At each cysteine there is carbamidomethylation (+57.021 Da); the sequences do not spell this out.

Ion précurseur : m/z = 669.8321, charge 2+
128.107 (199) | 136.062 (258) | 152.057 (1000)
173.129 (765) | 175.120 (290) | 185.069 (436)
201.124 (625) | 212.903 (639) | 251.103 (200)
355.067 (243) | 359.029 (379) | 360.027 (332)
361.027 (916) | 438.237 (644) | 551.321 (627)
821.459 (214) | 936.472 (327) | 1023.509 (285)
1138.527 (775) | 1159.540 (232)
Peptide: VTDSDGNVLYQK
Posterior probability: 99%
Lower-ranked matches: none
Calculated monoisotopic mass: 1337.6463 Da
Error: +2.5 ppm
Matched intensity: 45%
Bond coverage: 6 of 11
Neutral mass: 1337.650 Da
Residues whose order the peaks leave open: V1-T2, G6-V8, Y10-K12
Assignments:
mz,ion
173.13,a(2)
201.12,b(2)
438.24,y(3)
551.32,y(4)
821.46,y(7)
936.47,y(8)
1023.51,y(9)
1138.53,y(10)

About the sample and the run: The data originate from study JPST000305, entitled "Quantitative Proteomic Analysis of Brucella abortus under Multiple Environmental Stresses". This one is from Brucella abortus. Conditions of this sample: strain: 104-M; material: cells. The proteins had been digested by trypsin. Spectra from Q Exactive.